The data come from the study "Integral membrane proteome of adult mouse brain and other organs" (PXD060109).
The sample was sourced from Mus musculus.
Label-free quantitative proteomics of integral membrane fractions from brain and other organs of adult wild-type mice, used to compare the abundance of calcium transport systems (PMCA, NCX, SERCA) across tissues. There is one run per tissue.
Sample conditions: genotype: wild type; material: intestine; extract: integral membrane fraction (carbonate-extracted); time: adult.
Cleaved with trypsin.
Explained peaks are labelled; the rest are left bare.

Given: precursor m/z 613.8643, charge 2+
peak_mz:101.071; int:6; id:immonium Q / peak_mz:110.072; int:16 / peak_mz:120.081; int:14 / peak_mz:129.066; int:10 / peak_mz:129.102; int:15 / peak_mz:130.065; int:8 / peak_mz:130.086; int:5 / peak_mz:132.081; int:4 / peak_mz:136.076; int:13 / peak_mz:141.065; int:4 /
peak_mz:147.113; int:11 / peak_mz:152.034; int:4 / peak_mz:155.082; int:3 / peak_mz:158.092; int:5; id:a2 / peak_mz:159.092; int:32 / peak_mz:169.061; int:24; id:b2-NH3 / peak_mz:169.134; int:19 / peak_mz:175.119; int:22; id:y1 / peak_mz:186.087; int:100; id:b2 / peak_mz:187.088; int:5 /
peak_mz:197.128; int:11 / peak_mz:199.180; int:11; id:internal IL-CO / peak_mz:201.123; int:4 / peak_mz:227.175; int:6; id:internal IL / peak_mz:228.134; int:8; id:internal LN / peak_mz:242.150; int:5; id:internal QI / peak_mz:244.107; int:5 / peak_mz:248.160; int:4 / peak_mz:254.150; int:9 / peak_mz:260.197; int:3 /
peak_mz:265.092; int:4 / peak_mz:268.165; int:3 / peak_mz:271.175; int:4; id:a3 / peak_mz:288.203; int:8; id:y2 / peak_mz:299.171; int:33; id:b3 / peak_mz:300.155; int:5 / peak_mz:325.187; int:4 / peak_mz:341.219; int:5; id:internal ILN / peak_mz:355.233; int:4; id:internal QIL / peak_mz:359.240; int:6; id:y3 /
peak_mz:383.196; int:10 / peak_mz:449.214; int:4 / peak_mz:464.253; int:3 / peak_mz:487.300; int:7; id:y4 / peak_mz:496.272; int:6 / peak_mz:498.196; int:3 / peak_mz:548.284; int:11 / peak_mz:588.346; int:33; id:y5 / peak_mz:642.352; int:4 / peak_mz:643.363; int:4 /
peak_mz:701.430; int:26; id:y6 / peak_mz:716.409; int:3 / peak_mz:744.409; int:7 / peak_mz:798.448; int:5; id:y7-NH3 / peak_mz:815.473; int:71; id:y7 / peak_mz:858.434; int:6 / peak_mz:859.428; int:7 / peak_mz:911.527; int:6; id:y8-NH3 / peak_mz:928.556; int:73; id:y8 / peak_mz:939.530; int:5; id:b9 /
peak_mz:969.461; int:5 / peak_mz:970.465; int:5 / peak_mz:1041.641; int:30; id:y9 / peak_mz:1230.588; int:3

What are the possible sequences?
GQILNLTQALR (99%)

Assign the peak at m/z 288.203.
The peak at m/z 288.203 is the ion y2, which here means the last 2 residues (LR), charge 1+.

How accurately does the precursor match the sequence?
Expected m/z 613.8644; deviation -0.2 ppm.

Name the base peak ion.
m/z 186.087 represents b2, namely the first 2 residues (GQ), charge 1+.

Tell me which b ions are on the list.
b2, b3 and b9.